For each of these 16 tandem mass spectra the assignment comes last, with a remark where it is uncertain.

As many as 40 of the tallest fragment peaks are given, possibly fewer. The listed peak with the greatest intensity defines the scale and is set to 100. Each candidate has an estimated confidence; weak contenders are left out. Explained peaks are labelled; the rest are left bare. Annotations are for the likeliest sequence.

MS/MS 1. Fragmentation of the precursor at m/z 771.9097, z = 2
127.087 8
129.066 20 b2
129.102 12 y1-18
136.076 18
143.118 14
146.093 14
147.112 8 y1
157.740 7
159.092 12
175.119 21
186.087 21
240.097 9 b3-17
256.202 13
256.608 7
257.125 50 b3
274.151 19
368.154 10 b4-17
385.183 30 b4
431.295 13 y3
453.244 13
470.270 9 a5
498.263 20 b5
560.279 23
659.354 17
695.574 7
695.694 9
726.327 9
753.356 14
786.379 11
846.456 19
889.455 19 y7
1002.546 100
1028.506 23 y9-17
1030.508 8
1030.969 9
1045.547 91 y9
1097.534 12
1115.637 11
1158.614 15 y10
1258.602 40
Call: AGQQLGVEEEAK(carb)IK [90%]
Matched intensity: 42%

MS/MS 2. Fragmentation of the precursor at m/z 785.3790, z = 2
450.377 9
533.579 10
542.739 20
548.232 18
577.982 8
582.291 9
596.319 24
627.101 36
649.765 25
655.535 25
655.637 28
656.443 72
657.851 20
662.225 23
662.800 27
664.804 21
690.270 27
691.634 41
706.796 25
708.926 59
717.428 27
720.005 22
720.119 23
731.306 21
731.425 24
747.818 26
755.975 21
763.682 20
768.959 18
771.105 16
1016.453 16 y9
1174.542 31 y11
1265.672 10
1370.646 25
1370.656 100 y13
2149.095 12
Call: AQPVSAGSVSSEH(cam)EK [20%]; or AQPVSAGSVSSEHE(cam)K [10%]; or AQPVSAGSVSSE(cam)HEK [10%]
The fragments leave the site open.

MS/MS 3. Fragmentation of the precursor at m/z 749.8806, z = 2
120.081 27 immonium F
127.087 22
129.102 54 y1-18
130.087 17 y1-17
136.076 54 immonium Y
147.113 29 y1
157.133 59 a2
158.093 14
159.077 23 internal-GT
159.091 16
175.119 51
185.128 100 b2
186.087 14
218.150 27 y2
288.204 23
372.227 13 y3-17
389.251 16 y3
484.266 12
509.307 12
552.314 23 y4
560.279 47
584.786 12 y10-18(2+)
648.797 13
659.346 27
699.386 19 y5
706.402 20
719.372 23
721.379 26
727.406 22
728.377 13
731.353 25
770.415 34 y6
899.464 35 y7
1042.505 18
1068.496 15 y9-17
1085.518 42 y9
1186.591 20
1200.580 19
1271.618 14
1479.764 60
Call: LAAGTGEEAFYK(carb)AK [90%]
Matched intensity: 54%

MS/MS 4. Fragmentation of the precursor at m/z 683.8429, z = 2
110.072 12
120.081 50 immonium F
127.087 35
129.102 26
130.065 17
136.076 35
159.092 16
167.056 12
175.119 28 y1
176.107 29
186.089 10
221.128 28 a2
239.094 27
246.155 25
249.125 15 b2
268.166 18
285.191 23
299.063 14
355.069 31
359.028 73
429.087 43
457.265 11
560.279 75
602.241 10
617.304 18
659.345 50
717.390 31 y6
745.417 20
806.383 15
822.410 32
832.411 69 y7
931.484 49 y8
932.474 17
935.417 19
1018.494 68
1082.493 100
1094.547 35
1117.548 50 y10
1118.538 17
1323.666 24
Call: FTGEVDTQALER picked at isotope +1 [75%]

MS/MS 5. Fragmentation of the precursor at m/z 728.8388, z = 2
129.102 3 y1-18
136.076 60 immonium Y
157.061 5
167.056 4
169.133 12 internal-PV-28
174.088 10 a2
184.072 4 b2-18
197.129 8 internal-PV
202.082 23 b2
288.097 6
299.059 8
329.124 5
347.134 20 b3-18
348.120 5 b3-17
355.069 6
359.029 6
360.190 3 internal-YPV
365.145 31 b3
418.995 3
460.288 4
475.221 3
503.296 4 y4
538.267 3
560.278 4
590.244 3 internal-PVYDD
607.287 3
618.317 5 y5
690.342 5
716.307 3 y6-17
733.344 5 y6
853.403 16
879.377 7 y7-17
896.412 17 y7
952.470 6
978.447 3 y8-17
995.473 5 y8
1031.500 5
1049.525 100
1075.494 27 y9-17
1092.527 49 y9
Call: NSYPVYDDK(carb)GQK [85%]
Matched intensity: 61%

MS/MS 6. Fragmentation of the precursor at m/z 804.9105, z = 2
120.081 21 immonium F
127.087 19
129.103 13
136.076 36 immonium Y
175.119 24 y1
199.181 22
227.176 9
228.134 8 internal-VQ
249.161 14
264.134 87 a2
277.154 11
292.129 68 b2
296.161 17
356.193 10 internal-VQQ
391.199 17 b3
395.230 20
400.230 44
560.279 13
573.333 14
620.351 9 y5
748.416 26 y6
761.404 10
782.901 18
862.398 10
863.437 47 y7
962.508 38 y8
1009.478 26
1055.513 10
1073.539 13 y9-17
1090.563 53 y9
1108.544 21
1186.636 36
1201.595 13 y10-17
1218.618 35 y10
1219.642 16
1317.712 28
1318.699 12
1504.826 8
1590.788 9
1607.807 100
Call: (cam)-AYVQQVDQGQIFR [60%]

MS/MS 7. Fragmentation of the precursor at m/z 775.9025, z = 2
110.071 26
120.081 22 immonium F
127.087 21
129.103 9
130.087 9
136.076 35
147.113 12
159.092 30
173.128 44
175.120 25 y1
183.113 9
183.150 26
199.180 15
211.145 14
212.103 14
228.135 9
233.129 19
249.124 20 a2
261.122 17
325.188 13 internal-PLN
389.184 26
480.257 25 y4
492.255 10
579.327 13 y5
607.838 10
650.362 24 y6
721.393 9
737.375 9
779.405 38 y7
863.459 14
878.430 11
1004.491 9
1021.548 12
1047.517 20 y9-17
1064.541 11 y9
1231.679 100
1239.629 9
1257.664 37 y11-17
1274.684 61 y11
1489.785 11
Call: EFPLNK(carb)EAVTGFR [80%]; or (carb)-EFPLNKEAVTGFR [5%]
The fragments leave the site open.

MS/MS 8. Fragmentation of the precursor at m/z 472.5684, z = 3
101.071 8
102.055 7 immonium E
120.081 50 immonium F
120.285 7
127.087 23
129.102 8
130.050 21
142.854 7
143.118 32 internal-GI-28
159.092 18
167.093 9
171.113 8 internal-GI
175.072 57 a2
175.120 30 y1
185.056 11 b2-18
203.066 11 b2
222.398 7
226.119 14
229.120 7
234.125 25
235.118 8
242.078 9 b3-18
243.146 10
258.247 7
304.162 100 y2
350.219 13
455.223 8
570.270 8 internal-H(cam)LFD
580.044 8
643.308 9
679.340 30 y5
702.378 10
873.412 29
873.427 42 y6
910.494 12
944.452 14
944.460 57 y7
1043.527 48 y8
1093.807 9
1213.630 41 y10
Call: DSGIVAH(cam)LFDER [75%]

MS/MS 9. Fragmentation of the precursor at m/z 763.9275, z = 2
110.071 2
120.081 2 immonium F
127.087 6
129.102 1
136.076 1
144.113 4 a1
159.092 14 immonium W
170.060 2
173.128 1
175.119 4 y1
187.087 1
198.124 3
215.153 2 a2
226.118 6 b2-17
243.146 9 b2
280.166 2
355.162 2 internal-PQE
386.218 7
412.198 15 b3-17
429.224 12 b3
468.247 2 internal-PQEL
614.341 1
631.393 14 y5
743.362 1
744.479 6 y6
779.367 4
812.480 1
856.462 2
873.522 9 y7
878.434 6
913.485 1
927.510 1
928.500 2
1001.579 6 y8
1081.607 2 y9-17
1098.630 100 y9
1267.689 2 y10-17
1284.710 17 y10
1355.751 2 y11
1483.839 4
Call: K(carb)AWPQELPLFVR [80%]; or (carb)-KAWPQELPLFVR [10%]
The fragments leave the site open.

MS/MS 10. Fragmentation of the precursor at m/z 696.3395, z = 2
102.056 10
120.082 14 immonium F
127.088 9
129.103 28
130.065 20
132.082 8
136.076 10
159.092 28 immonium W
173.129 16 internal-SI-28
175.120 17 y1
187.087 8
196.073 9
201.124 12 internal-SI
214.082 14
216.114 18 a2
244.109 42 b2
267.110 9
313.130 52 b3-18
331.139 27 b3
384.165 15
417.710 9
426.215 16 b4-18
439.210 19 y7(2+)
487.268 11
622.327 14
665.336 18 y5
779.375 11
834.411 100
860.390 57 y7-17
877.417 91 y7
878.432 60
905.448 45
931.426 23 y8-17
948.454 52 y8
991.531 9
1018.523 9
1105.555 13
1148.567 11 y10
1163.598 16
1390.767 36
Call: GWSIAPDGDK(carb)FR [90%]
Matched intensity: 52%; Source protein: Carbamate kinase (arcC, P13982); Species: Pseudomonas aeruginosa

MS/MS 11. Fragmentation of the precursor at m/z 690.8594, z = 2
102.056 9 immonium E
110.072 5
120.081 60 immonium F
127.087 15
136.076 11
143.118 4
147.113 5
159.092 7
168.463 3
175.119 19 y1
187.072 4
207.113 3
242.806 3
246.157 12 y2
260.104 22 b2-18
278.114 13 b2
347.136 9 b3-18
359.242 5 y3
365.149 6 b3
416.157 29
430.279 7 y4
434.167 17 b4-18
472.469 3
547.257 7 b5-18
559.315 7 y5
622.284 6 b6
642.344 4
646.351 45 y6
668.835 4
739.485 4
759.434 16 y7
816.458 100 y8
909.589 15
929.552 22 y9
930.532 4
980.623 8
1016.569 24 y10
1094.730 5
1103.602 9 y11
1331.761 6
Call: (carb)-SFSSLGLSEALAR [90%]
Matched intensity: 74%

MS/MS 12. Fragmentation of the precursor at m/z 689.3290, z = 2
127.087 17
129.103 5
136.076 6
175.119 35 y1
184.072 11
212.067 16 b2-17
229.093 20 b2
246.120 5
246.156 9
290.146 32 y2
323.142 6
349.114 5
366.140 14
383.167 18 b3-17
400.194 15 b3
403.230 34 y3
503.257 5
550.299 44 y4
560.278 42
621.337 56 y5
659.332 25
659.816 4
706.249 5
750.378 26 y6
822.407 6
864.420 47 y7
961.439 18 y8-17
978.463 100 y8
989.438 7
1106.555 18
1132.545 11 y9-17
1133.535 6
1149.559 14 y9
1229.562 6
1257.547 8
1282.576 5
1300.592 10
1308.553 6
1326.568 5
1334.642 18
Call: NNK(carb)NNEAFIDR [90%]
Matched intensity: 66%

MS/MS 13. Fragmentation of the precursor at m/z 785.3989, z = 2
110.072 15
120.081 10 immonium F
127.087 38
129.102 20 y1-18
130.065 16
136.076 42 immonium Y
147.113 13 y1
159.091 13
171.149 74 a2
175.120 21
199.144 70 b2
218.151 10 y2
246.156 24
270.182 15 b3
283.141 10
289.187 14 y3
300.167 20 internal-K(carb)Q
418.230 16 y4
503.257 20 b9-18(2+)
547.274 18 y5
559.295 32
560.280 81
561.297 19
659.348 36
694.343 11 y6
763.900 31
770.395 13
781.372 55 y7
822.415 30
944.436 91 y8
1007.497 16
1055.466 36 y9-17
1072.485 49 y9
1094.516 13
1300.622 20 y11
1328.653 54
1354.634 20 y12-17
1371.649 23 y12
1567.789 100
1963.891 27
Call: VVAGK(carb)QYSFEEAAK [90%]
Matched intensity: 52%; Source protein: Large ribosomal subunit protein uL1 (rplA, Q9HWC6); Species: Pseudomonas aeruginosa

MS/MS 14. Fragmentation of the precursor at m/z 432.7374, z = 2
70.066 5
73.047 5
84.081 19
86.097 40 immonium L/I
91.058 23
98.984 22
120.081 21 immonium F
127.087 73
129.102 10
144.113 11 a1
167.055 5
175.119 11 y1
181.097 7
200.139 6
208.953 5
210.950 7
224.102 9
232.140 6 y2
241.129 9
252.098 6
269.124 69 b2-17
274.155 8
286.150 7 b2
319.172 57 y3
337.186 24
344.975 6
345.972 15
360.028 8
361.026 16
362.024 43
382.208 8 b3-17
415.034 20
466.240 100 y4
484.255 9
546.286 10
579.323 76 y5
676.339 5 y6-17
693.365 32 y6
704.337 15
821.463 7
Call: K(carb)NIFSGR [85%]; or (carb)-KNIFSGR [5%]
The fragments leave the site open.
Matched intensity: 53%; Source protein: Aconitate hydratase B (acnB, Q9I2V5); Species: Pseudomonas aeruginosa

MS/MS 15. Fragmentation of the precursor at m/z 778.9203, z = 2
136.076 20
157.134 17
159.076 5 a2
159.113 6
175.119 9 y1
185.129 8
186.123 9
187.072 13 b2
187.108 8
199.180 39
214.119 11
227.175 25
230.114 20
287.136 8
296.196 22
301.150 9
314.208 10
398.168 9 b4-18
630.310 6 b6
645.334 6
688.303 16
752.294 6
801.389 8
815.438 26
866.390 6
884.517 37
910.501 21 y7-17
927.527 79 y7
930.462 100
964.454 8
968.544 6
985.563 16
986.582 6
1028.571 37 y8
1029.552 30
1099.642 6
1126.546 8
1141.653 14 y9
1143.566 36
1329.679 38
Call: GETQLTPEEK(carb)LLR [35%]

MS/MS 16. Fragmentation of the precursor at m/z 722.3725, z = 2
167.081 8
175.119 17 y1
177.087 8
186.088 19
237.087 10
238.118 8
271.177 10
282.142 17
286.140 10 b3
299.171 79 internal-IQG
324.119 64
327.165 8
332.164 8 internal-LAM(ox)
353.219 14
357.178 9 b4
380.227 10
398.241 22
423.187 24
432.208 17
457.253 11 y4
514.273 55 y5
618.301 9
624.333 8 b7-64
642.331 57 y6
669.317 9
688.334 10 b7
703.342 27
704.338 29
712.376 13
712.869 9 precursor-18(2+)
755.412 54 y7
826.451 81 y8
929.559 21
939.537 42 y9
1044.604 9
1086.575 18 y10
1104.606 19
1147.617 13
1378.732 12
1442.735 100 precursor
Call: GDLAM(ox)LAIQGPNAR picked at isotope +1 [90%]
Matched intensity: 59%; Source protein: Aminomethyltransferase (gcvT, Q9HTX5); Species: Pseudomonas aeruginosa

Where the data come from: The biological source of the sample is Pseudomonas aeruginosa BWHPSA046. Proteolysis was carried out with trypsin. Data were collected on Q Exactive Plus. Note that fragments of known charge are reported as if singly charged.